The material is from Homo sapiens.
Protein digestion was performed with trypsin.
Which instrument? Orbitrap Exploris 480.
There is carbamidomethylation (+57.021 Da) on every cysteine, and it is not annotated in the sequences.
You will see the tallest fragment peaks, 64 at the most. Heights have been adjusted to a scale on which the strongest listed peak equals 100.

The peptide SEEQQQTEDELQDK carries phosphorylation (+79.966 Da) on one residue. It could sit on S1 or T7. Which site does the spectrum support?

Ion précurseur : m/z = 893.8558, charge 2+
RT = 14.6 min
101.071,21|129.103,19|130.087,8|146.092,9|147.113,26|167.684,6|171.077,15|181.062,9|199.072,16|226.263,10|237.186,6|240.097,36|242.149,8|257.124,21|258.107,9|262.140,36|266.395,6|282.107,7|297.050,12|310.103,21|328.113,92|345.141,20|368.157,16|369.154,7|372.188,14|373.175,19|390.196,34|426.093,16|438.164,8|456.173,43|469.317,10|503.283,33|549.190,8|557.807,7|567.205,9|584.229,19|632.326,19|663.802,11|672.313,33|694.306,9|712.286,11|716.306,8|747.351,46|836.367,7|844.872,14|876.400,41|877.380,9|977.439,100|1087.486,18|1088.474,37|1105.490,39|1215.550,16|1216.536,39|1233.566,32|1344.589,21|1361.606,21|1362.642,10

So it is S1: S(ph)EEQQQTEDELQDK. The site that agrees with y8+ at 977.439, y9+ at 1105.490 and y10+ at 1233.566 is S1 and not T7.

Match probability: 99%
Fragment ions: imm. Q 101.071, y1-H2O+ 129.103, y1-NH3+ 130.087, y1+ 147.113, b2-H3PO4+ 199.072, EQ-H2O internal 240.097, LQ internal 242.149, QQ internal 257.124, EQ internal 258.107, y2+ 262.140, b2+ 297.050, b3-H3PO4+ 328.113, y3-H2O+ 372.188, y3-NH3+ 373.175, y3+ 390.196, b3+ 426.093, b4-H3PO4+ 456.173, y4+ 503.283, b5-H3PO4+ 584.229, y5+ 632.326, y11-H2O++ 672.313, b6-H3PO4+ 712.286, y6+ 747.351, precursor-H3PO4++ 844.872, y7+ 876.400, y8+ 977.439, y9-H2O+ 1087.486, y9-NH3+ 1088.474, y9+ 1105.490, y10-H2O+ 1215.550, y10-NH3+ 1216.536, y10+ 1233.566, y11-NH3+ 1344.589, y11+ 1361.606